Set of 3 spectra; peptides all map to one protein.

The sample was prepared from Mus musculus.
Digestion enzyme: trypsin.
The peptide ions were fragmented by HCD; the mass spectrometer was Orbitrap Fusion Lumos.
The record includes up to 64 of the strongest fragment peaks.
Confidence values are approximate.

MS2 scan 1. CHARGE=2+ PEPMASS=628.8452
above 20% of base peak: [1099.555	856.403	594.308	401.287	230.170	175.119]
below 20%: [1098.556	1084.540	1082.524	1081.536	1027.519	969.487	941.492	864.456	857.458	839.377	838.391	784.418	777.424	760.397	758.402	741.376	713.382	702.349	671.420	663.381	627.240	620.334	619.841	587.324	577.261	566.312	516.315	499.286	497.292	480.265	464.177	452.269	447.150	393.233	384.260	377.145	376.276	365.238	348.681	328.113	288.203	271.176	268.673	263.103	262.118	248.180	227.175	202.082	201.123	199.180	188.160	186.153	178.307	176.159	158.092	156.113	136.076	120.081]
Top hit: [TMT6plex]-YSNFDILR [99%]
Peak labels: 120.08 (F immonium), 136.08 (Y immonium), 158.09 (y1-NH3), 175.12 (y1), 199.18 (IL-CO internal), 202.08 (SN internal), 227.18 (IL internal), 230.17 (tag ion), 262.12 (NF internal), 263.10 (FD internal), 271.18 (y2-NH3), 288.20 (y2), 365.24 (a1), 377.15 (NFD internal), 384.26 (y3-NH3), 393.23 (b1), 401.29 (y3), 452.27 (a2), 464.18 (SNFD internal), 480.27 (b2), 499.29 (y4-NH3), 516.32 (y4), 566.31 (a3), 594.31 (b3), 619.84 (p-H2O 2+), 620.33 (p-NH3 2+), 663.38 (y5), 713.38 (a4), 741.38 (b4), 760.40 (y6-NH3), 777.42 (y6), 838.39 (b5-H2O), 839.38 (b5-NH3), 856.40 (b5), 864.46 (y7), 941.49 (a6), 969.49 (b6)

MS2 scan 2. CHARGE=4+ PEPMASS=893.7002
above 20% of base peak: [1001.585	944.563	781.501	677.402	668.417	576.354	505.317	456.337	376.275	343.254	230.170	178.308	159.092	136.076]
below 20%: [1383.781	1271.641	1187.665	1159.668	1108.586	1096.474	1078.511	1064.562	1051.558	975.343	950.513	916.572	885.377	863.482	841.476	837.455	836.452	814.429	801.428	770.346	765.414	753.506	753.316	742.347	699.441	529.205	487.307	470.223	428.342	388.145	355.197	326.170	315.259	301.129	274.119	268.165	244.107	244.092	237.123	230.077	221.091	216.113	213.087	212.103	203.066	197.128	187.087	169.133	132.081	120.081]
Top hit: [TMT6plex]-LLPDIYGWPVASDNWDQTYGTSWTAEK[TMT6plex] [99%]
Peak labels: 136.08 (Y immonium), 159.09 (W immonium), 169.13 (PV-CO internal), 197.13 (PV internal), 203.07 (SD internal), 213.09 (PD internal), 216.11 (GW-CO internal), 221.09 (YG internal), 230.08 (DN internal), 230.17 (tag ion), 244.09 (DQ internal), 244.11 (GW internal), 268.17 (PVA internal), 274.12 (SW internal), 301.13 (NW internal), 315.26 (a1), 326.17 (LPD internal), 343.25 (b1), 355.20 (PVAS internal), 376.28 (y1), 388.15 (ASDN internal), 428.34 (a2), 456.34 (b2), 470.22 (PVASD internal), 487.31 (y2-H2O), 505.32 (y2), 576.35 (y3), 668.42 (b4), 677.40 (y4), 753.51 (a5), 781.50 (b5), 863.48 (y5), 916.57 (a6), 944.56 (b6), 950.51 (y6), 1001.59 (b7), 1051.56 (y7), 1108.59 (y8), 1159.67 (a8), 1187.67 (b8), 1271.64 (y9), 1383.78 (b10)

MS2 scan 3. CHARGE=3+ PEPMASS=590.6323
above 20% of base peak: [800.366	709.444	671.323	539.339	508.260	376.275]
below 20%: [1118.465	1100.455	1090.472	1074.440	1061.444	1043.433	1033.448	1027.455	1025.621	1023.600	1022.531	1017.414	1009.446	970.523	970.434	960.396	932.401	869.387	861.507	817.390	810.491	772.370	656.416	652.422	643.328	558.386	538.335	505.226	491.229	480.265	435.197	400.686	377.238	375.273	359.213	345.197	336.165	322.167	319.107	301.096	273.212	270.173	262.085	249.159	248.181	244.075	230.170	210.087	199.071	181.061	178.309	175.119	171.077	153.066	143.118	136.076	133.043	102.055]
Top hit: [TMT6plex]-DYYEC[Carbamidomethyl]TGIYK[TMT6plex] [99%]
Peak labels: 102.06 (E immonium), 133.04 (C(cam) immonium), 136.08 (Y immonium), 230.17 (tag ion), 244.08 (C[Carbamidomethyl]T-H2O internal), 262.09 (C[Carbamidomethyl]T internal), 270.17 (y2 2+), 301.10 (C[Carbamidomethyl]TG-H2O internal), 319.11 (C[Carbamidomethyl]TG internal), 345.20 (b1), 376.28 (y1), 480.27 (a2), 508.26 (b2), 539.34 (y2), 643.33 (a3), 652.42 (y3), 671.32 (b3), 709.44 (y4), 772.37 (a4), 800.37 (b4), 810.49 (y5), 932.40 (a5), 960.40 (b5), 970.52 (y6), 1033.45 (a6), 1043.43 (b6-H2O), 1061.44 (b6), 1090.47 (a7), 1100.46 (b7-H2O), 1118.47 (b7)

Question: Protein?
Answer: Neprilysin (Mme, Q61391).

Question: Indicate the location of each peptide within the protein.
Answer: YSNFDILR (104-111), LLPDIYGWPVASDNWDQTYGTSWTAEK (160-186), DYYECTGIYK (230-239).

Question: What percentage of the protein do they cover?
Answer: That is 45 of 750 residues, so 6%.